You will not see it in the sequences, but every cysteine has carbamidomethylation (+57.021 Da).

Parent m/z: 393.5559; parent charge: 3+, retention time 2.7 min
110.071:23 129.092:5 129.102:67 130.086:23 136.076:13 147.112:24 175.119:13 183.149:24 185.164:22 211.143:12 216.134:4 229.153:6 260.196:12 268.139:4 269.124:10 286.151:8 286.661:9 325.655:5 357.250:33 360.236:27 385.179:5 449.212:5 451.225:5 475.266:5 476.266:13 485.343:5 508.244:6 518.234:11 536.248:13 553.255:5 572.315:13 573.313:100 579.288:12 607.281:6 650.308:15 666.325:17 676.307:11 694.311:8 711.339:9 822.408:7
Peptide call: ERYSASKPLK
Confidence: very strong
Runners-up: none
Monoisotopic mass: 1177.6455 Da
Matched intensity: 45%
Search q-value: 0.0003
Measured neutral mass: 1177.646 Da
Fragment annotation:
m/z 129.102: y(1)-H2O
m/z 130.086: y(1)-NH3
m/z 136.076: Y immonium
m/z 147.112: y(1)
m/z 260.196: y(2)
m/z 268.139: b(2)-H2O
m/z 269.124: b(2)-NH3
m/z 286.151: b(2)
m/z 357.250: y(3)
m/z 449.212: b(3)
m/z 451.225: b(8)-H2O++
m/z 485.343: y(4)
m/z 518.234: b(4)-H2O
m/z 536.248: b(4)
m/z 579.288: a(5)
m/z 607.281: b(5)
m/z 676.307: b(6)-H2O
m/z 694.311: b(6)
m/z 822.408: b(7)

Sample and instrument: The protease used was trypsin. Spectra from Orbitrap Fusion Lumos.